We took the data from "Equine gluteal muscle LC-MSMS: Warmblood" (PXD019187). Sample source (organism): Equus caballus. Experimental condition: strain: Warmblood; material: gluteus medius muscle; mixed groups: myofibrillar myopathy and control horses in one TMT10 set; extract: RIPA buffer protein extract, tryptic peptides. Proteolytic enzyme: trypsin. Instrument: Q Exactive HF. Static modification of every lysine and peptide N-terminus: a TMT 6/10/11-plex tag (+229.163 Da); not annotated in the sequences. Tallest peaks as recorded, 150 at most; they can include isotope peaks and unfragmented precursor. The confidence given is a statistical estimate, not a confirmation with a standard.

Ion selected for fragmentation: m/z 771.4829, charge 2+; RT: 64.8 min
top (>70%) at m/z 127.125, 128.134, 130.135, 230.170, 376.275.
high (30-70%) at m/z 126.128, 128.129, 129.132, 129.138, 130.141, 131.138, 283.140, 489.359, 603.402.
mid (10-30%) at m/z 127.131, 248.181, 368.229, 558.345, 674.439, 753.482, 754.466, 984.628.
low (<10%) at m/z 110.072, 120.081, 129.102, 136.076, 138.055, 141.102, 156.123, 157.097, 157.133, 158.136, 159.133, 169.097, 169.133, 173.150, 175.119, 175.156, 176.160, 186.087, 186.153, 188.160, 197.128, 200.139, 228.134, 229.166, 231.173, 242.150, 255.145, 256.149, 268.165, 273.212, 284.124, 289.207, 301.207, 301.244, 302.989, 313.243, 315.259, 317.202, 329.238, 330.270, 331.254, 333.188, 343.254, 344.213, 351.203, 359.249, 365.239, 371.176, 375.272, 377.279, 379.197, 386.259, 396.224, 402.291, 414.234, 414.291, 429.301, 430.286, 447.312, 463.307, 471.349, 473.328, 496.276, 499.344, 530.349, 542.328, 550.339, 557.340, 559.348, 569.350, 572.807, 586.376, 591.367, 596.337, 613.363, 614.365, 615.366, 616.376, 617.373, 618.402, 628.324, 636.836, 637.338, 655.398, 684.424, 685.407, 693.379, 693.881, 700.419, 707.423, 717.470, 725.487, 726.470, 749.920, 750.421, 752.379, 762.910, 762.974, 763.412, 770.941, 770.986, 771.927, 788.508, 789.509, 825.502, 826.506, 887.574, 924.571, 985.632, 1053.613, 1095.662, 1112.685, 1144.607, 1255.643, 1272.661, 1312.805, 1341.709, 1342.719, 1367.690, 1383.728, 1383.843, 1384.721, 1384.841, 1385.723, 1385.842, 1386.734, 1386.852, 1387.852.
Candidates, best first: {"SLQPVAVELK": 0.99}
Backbone bonds with an ion: 9 of 9; Observed mass: 1540.951 Da; Peptide ends: one end was not made by the enzyme; Residues whose order the peaks leave open: none
Peaks accounted for: 126.128 reporter, 127.125 reporter, 127.131 reporter, 128.129 reporter, 128.134 reporter, 129.132 reporter, 129.138 reporter, 130.135 reporter, 130.141 reporter, 131.138 reporter, 230.170 tag ion, 231.173 tag ion isotope, 268.165 PVA internal, 289.207 a1+, 317.202 b1+, 359.249 y1-NH3+, 376.275 y1+, 377.279 y1+ isotope, 396.224 QPVA internal, 402.291 a2+, 430.286 b2+, 471.349 y2-H2O+, 489.359 y2+, 496.276 PVAVE internal, 530.349 a3+, 558.345 b3+, 559.348 b3+ isotope, 618.402 y3+, 655.398 b4+, 717.470 y4+, 726.470 a5+, 754.466 b5+, 762.974 p-NH3++, 788.508 y5+, 789.509 y5+ isotope, 825.502 b6+, 826.506 b6+ isotope, 887.574 y6+, 924.571 b7+, 984.628 y7+, 985.632 y7+ isotope, 1053.613 b8+, 1095.662 y8-NH3+, 1112.685 y8+